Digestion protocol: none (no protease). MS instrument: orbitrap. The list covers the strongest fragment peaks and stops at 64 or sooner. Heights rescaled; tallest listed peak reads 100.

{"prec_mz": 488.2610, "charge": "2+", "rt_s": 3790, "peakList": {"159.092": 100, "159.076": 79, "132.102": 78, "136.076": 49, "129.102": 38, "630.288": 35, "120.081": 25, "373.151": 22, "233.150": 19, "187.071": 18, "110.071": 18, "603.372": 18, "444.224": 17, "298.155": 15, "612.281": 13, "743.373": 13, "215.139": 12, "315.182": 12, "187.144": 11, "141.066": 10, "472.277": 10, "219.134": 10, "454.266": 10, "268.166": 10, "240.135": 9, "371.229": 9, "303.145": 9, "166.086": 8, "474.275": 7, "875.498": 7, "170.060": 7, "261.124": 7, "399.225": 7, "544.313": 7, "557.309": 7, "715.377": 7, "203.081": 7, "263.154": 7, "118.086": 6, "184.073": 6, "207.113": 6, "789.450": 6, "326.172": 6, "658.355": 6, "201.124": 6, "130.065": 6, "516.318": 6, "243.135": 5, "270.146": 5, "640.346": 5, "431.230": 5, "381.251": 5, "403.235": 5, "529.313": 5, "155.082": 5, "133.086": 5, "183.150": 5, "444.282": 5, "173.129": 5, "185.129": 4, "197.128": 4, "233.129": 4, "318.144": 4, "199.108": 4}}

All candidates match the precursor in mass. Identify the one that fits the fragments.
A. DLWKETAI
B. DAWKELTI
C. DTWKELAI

B, which is DAWKELTI. Match counts for b and y ions: 1 for A, 8 for B and 1 for C.

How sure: firm
Fragment annotation: y1 (132.102), y2 (233.150), y5 (603.372), y6 (789.450), b2 (187.071), b3 (373.151), b5 (630.288), b6 (743.373), y2-18 (215.139), b5-18 (612.281), a2 (159.076), a6 (715.377), int EL (243.135), int WK (315.182), int KEL (371.229), int WKE (444.224), int KELT (472.277), int WKEL (557.309), imm(W) (159.092)